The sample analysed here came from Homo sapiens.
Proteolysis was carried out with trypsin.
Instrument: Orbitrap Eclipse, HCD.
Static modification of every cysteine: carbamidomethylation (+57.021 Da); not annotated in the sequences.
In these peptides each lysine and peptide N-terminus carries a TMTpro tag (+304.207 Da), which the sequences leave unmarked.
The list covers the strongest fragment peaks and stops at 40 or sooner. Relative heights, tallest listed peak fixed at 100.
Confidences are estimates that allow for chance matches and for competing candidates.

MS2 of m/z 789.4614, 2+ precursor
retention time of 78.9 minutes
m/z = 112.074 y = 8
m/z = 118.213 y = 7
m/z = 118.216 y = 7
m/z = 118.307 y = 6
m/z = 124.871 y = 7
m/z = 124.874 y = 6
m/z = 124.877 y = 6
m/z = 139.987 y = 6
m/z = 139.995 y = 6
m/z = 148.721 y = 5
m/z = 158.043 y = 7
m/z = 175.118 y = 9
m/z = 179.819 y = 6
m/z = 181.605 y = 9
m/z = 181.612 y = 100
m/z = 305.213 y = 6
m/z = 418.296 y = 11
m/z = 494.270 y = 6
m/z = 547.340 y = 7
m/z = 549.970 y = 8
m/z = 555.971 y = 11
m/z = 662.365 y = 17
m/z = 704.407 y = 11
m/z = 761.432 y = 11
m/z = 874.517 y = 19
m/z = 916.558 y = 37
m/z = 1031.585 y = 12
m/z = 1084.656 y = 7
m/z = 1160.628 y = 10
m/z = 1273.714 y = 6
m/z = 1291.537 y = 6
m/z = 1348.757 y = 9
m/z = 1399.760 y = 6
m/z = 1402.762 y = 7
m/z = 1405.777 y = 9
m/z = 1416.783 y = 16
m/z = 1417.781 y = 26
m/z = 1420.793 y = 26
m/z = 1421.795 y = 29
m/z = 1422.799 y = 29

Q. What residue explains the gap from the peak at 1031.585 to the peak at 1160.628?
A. The distance between the peaks is 129.043, which fits the residue mass of glutamate (E), 129.043.

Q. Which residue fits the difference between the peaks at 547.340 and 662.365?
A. The observed gap, 115.025, agrees with the residue mass of aspartate (D), 115.027.

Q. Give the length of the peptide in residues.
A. Length: 11 residues.

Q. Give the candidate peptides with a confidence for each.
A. LEDVLPLAFTR 99%

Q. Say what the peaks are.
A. y8 at 916.558; b5 at 874.517; b3 at 662.365; y9 at 1031.585; y6 at 704.407; b1 at 418.296; b4 at 761.432; y10 at 1160.628; y1 at 175.118; b2 at 547.340; b7 at 1084.656; y4 at 494.270; intact tag at 305.213